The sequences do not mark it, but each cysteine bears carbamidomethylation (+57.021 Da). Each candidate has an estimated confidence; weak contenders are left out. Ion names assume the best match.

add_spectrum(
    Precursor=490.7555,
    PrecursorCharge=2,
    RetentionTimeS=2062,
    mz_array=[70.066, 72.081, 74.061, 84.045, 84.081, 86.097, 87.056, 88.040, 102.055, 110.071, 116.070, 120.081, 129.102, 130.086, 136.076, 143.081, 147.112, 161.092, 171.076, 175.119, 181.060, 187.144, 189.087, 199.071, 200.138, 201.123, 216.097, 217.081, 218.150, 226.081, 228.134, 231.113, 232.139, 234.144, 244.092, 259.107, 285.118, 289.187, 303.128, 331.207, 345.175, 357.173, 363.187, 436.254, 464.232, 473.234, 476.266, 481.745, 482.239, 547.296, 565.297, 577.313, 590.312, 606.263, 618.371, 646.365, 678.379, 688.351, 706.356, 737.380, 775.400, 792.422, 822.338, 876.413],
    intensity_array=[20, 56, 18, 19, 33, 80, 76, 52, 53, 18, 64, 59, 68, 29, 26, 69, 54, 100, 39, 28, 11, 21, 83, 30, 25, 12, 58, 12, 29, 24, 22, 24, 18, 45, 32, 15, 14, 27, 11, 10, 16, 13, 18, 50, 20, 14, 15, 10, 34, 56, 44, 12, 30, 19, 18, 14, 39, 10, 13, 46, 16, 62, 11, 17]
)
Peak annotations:
74.061: imm T
84.045: imm E-H2O
84.081: imm K-NH3
86.097: imm L/I
87.056: imm N
102.055: imm E
120.081: imm F
129.102: y1-H2O
130.086: y1-NH3
143.081: internal AA
147.112: y1
161.092: a2
171.076: b2-H2O
189.087: b2
200.138: y2-H2O
201.123: y2-NH3
216.097: internal TN
218.150: y2
228.134: internal NL
285.118: b3-H2O
289.187: y3
303.128: b3
357.173: internal NLE
436.254: y4
481.745: p-H2O++
482.239: p-NH3++
565.297: y5
678.379: y6
775.400: y7-NH3
792.422: y7
Sequence: STNLEFAAK
Confidence: almost certain, 99%
PTMs: none
Precursor error: -1.0 ppm
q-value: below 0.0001
Neutral mass: 979.496 Da
Stretches of unproven order: S1-T2

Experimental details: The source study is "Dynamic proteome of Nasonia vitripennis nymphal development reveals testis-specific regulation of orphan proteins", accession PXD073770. Organism of origin: Nasonia vitripennis. The protease used was trypsin. Data were collected on Q Exactive HF.